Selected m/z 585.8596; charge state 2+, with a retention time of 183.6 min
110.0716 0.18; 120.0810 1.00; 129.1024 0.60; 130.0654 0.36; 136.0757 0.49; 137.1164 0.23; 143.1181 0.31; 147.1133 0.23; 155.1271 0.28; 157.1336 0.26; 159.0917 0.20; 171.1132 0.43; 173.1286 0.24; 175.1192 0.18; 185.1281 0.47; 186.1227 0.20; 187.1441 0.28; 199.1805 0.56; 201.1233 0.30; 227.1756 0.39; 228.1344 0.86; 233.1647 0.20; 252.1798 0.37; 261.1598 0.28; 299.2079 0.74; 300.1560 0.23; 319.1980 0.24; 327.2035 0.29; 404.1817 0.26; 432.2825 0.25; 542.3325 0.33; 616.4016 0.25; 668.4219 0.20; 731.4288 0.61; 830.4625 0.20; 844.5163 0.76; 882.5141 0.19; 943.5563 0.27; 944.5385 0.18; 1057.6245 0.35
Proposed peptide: LGGVLDAILATK
Assignment confidence: 99%
Could also be: none in contention
Modifications: none | Formula: C53H95N13O16 | Explained intensity: 43% | Bond coverage: 9 of 11 | Organism: Homo sapiens | Measured neutral mass: 1169.705 Da | Residues whose order the peaks leave open: A7-I8, A10-T11
Labelled peaks: 228.1344 b3; 844.5163 y8; 299.2079 a4; 731.4288 y7; 129.1024 y1-H2O; 171.1132 b2; 1057.6245 y11; 143.1181 a2; 327.2035 b4; 432.2825 y4; 616.4016 y6; 319.1980 y3; 300.1560 internal LDA; 147.1133 y1

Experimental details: This one is from Homo sapiens. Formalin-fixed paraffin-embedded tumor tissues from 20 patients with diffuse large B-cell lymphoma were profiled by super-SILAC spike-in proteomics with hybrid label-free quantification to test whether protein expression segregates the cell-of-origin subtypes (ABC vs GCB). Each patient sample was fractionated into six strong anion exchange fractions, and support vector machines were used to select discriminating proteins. The sample: material: formalin-fixed paraffin-embedded tumor tissue; clinical group: diffuse large B-cell lymphoma; mixed: patient tumor and super-SILAC cell line standard; extract: tryptic peptides, strong anion exchange fractionation. Fragmentation was done with HCD.